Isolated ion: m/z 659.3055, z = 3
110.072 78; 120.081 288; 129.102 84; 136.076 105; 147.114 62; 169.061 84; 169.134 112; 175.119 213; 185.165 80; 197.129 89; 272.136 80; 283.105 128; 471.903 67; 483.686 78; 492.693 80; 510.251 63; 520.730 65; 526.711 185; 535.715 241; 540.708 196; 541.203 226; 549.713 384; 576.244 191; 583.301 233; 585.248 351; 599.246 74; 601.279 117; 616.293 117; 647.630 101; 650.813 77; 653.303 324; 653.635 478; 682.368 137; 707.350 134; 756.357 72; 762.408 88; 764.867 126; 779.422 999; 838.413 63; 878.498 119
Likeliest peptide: none found
Measured neutral mass: 1974.895 Da

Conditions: Digestion protease: trypsin. Dissociation method: HCD.